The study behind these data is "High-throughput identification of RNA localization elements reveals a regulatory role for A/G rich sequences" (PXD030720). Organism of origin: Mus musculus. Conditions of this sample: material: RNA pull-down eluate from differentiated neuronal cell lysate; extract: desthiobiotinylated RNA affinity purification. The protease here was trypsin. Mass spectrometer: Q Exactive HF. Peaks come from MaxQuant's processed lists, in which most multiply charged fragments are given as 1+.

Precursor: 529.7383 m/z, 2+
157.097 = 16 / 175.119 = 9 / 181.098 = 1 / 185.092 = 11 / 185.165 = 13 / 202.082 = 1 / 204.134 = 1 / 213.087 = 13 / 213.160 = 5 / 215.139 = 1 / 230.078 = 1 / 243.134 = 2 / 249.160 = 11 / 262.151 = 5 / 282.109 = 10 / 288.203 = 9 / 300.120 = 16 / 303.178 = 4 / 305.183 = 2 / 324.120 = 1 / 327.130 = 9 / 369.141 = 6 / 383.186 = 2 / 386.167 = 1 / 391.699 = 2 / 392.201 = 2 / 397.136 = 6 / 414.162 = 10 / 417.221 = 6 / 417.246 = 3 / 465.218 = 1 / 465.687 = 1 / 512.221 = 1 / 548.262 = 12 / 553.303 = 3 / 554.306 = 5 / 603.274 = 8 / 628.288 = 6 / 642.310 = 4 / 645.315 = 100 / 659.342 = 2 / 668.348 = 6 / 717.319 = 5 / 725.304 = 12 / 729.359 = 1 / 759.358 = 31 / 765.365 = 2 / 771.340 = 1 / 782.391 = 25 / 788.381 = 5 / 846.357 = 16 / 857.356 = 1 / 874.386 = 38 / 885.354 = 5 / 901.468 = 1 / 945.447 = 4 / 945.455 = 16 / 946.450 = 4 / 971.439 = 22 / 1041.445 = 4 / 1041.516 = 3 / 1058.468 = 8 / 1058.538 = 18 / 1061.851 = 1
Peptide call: SPDNPMNQR
Match probability: 99%
Next best: n/a
Calculated monoisotopic mass: 1057.4611 Da
Bond coverage: 8 of 8
Protein: Coiled-coil domain-containing protein 124 (Ccdc124, Q9D8X2)
Neutral mass: 1057.462 Da
Fragment assignments:
645.315 → y5
874.386 → y7
759.358 → y6
971.439 → y8
300.120 → b3
157.097 → a2
213.087 → int. PD
548.262 → y4
185.092 → b2
414.162 → b4
282.109 → b3-H2O
327.130 → int. PDN
175.119 → y1
1058.468 → precursor
628.288 → y5-NH3
397.136 → b4-NH3
417.221 → y3
303.178 → y2
230.078 → int. DN
386.167 → a4
857.356 → y7-NH3
202.082 → int. DN-CO